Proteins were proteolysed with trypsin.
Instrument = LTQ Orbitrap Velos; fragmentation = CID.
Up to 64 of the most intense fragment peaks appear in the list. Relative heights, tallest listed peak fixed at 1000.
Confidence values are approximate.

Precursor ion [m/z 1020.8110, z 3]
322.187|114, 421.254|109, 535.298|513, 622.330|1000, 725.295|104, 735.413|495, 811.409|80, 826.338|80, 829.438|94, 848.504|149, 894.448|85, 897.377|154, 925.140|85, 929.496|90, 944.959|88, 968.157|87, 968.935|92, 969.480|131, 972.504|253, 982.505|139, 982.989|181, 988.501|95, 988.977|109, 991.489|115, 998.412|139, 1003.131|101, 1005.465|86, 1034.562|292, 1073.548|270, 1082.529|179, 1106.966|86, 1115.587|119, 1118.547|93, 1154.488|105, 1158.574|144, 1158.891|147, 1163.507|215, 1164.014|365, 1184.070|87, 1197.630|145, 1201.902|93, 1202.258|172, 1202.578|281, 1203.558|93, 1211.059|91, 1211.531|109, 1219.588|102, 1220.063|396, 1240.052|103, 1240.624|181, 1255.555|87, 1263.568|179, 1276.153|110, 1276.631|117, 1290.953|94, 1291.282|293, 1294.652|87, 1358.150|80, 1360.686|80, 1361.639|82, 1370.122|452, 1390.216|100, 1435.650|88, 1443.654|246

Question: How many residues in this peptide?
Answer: Number of residues: 27.

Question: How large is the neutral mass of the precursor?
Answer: The m/z less the proton mass (1.00728), all multiplied by 3, is 3059.411 Da.

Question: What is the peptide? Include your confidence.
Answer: QMSTNYTATSSTGLQEYYGEILSNVFR 0.99

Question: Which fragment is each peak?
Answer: 322.187 is y2, 421.254 is y3, 535.298 is y4, 622.330 is y5, 725.295 is b6, 735.413 is y6, 826.338 is b7, 848.504 is y7, 894.448 is y15²⁺, 897.377 is b8, 988.501 is y17²⁺, 998.412 is b9, 1034.562 is y9, 1082.529 is y19²⁺, 1154.488 is b11-H2O, 1197.630 is y10, 1360.686 is y11, 1443.654 is b14

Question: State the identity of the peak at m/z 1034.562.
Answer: The ion y9 accounts for m/z 1034.562: the last 9 residues (GEILSNVFR), charge 1+.